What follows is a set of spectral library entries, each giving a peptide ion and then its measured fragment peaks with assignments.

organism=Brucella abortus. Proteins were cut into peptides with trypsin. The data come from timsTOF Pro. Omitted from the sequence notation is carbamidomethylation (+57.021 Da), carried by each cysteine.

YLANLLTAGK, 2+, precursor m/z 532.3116
201.126	15	?
249.158	35	a2
250.167	26	?
290.147	20	?
293.111	13	?
336.099	32	?
348.193	12	b3
355.088	16	?
371.195	19	?
376.209	21	?
376.224	20	y4
386.777	7	?
389.192	22	?
412.260	11	?
432.258	16	?
439.223	16	?
451.760	35	?
462.029	11	?
462.233	20	b4
463.282	7	?
472.245	18	?
481.259	18	?
482.260	21	?
501.732	20	?
502.676	20	?
502.701	13	?
513.301	10	?
523.794	16	precursor-NH3^2+
539.299	11	?
549.720	13	?
576.313	21	?
585.342	16	?
603.316	18	?
627.351	13	?
637.350	15	?
664.303	12	?
671.382	10	b6-NH3
689.366	16	?
694.348	14	?
698.418	10	y7-H2O
699.418	25	?
702.219	16	?
742.412	29	?
755.447	15	?
763.394	9	?
771.369	10	?
772.429	11	b7-NH3
778.409	29	?
784.405	29	?
787.448	18	?
787.472	100	y8
790.401	15	?
798.448	11	?
820.420	5	?
821.436	13	?
827.511	6	?
828.460	22	?
855.495	16	?
863.442	7	?
900.546	13	y9
951.476	30	?
952.433	14	?
Probability: 99%

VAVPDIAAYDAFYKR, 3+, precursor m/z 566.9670
215.107	22	?
241.133	10	?
256.169	12	?
279.098	10	?
310.138	15	?
326.172	36	int PDI
342.698	12	y5^2+
344.197	24	?
369.211	13	?
369.759	14	?
371.183	5	?
379.197	4	?
399.253	14	?
440.254	20	?
445.250	17	?
466.762	15	?
469.259	10	?
471.571	7	?
477.239	41	y12^3+
482.260	14	b5
552.776	22	y9^2+
555.187	8	?
572.351	8	?
609.323	33	y10^2+
613.346	6	y4
618.349	16	?
631.312	8	int PDIAAY
632.271	17	?
664.347	17	?
666.373	12	b7
673.431	12	?
684.383	35	y5
688.344	9	?
715.363	100	y12^2+
715.851	17	?
747.336	20	?
765.202	8	?
765.392	30	?
789.368	5	?
799.388	9	?
799.418	14	y6
800.405	11	y14^2+
856.481	10	?
858.485	7	?
927.320	9	?
936.442	11	?
962.464	45	y7
962.484	13	?
1033.526	21	y8
1034.512	21	?
1104.540	18	y9
1105.549	28	?
Probability: 99%